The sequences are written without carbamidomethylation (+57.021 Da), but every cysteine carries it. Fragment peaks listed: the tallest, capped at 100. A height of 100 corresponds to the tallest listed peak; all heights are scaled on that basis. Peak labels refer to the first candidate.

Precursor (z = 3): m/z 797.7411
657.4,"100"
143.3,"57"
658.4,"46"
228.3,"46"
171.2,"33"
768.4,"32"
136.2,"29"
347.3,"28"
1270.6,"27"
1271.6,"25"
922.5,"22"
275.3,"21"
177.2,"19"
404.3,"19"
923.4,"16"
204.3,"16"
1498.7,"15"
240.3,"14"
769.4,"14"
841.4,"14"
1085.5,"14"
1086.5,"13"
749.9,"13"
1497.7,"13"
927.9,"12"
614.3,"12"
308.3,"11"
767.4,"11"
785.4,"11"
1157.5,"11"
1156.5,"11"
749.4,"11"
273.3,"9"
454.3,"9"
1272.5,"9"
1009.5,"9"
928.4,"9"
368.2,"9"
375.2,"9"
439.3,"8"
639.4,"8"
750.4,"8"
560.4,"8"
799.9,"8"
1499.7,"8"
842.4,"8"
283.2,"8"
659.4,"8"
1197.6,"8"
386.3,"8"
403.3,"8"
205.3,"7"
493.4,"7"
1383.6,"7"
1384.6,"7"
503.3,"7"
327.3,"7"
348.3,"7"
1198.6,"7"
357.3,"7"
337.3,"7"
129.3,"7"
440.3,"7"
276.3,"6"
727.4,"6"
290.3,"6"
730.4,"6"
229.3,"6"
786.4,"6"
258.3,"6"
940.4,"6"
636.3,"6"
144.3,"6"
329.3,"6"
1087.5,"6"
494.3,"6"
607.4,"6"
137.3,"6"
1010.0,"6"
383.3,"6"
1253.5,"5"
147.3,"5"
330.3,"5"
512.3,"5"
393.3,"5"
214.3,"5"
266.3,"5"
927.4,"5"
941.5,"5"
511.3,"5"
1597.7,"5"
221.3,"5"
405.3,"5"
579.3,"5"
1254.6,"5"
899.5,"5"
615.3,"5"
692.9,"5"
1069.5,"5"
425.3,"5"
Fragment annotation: {"y1": 147.3, "y2": 204.3, "y3": 275.3, "y4": 404.3, "y5": 503.3, "y6": 560.4, "y7": 657.4, "y7++": 329.3, "y8": 785.4, "y8++": 393.3, "y9": 922.5, "y10": 1085.5, "y11": 1156.5, "y12": 1270.6, "y13": 1383.6, "y14": 1497.7, "y14++": 749.9, "y18++": 927.9, "y19++": 1009.5, "b2": 171.2, "b3": 228.3, "b4": 375.2, "y3-NH3": 258.3, "y7-H2O": 639.4, "b4-H2O": 357.3, "a2": 143.3, "a4": 347.3, "y8-H2O or a8": 767.4, "y8-NH3 or y22-H2O+++": 768.4, "Imm-Y": 136.2, "y4 13C": 405.3, "y7 13C": 658.4, "y8 13C": 786.4, "y9 13C": 923.4, "y12 13C": 1271.6, "y13 13C": 1384.6}
Assignment: AVGFYGSLVNINAYHQPGVEAGK - near certain
Chemical formula: C109H163N29O32; Backbone bonds with an ion: 18 of 22; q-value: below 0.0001; Protein match: Glucose-6-phosphate isomerase (pgi, Q10XI2); Residues: 433-455; Neutral mass: 2390.201 Da; Residues the ladder does not order: A1-V2, G6-V9

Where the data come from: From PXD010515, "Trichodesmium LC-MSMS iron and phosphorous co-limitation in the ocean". Sample: Trichodesmium erythraeum IMS101. Conditions of this sample: strain: IMS101. Digest: trypsin. Mass spectrometer used: Orbitrap Fusion. MS2 resolution: low (0.5 m/z tolerance).